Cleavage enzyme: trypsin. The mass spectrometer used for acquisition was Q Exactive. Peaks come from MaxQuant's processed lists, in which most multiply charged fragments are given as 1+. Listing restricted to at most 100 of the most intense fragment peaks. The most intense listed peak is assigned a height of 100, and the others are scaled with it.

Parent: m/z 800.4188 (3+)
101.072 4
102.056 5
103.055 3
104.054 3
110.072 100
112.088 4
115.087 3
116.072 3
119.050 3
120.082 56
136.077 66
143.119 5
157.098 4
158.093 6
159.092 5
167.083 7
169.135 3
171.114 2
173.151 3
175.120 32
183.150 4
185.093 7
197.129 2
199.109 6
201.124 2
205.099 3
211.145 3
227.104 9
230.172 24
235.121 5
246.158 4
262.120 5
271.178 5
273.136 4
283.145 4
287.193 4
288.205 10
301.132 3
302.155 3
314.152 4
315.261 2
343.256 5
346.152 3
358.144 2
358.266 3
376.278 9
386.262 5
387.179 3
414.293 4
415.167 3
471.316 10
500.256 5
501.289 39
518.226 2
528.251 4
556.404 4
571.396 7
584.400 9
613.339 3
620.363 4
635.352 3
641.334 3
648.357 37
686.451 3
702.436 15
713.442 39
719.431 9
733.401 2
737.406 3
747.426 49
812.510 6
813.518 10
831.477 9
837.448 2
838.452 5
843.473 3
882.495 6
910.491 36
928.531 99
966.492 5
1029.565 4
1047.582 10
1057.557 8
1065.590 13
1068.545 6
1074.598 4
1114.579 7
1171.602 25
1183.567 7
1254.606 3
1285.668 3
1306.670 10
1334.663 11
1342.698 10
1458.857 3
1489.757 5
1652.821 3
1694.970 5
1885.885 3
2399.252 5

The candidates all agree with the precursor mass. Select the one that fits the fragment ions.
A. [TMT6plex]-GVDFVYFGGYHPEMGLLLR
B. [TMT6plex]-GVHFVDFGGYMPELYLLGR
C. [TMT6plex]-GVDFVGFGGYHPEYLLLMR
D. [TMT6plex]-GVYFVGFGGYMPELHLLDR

Chosen: A ([TMT6plex]-GVDFVYFGGYHPEMGLLLR). Tally of matched b and y ions: 22 for A, 3 for B, 7 for C and 3 for D.

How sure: firm, 99%
Matched peaks:
| m/z | ion |
|---|---|
| 110.07 | Imm-H |
| 928.53 | y8 |
| 136.08 | Imm-Y |
| 120.08 | Imm-F |
| 747.43 | b5 |
| 501.29 | b3 |
| 648.36 | b4 |
| 910.49 | b6 |
| 175.12 | y1 |
| 1171.60 | b9 |
| 230.17 | whole tag |
| 702.44 | y6 |
| 1065.59 | y9 |
| 1334.66 | b10 |
| 288.21 | y2 |
| 1342.70 | y12 |
| 1047.58 | y9-H2O |
| 1306.67 | a10 |
| 831.48 | y7 |
| 227.10 | int(PE) |
| 719.43 | a5 |
| 1057.56 | b7 |
| 1114.58 | b8 |
| 571.40 | y5 |
| 158.09 | y1-NH3 |
| 199.11 | int(PE-CO) |
| 882.50 | a6 |
| 2399.25 | p |
| 386.26 | b2 |
| 143.12 | int(GL-CO) |
| 262.12 | int(FGG) |
| 271.18 | y2-NH3 |
| 1489.76 | y13 |
| 102.06 | Imm-E |
| 235.12 | int(HP) |
| 287.19 | b1 |
| 1029.57 | a7 |
| 528.25 | int(PEMGL) |
| 620.36 | a4 |
| 112.09 | Imm-R-NH3 |
| 273.14 | int(YH-CO) |
| 1885.89 | b15 |
| 641.33 | int(PEMGLL) |
| 1652.82 | y14 |
| 301.13 | int(YH) |
| 358.27 | a2 |
| 205.10 | int(FG) |
| 302.16 | int(MGL) |
| 1285.67 | y11 |
| 415.17 | int(PEMG) |
| 104.05 | Imm-M |
| 358.14 | int(PEM) |
| 171.11 | int(GL) |